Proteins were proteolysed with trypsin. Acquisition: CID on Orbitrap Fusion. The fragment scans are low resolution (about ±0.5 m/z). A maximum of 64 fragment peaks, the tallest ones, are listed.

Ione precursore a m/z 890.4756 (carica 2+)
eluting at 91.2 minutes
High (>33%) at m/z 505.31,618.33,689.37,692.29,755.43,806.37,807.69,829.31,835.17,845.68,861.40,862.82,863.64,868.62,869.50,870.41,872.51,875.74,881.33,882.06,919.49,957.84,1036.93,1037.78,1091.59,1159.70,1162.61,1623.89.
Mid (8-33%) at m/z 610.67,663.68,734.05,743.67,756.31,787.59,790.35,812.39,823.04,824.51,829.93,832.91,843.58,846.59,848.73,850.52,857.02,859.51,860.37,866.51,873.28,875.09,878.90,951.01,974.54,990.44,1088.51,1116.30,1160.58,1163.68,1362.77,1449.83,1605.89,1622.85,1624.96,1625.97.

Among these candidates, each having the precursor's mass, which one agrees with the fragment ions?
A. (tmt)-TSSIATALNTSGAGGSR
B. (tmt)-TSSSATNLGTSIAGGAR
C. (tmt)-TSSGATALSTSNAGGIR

(tmt)-TSSIATALNTSGAGGSR, choice A.

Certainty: 99%
Fragment assignments:
692.29,y_8
806.37,y_9
919.49,y_10
990.44,y_11
1091.59,y_12
1162.61,y_13
1362.77,y_15
1449.83,y_16
505.31,b_3
618.33,b_4
689.37,b_5
790.35,b_6
861.40,b_7
974.54,b_8
1088.51,b_9
1605.89,b_16
843.58,b_7-H2O
881.33,parent-H2O^2+
1163.68,y_13 13C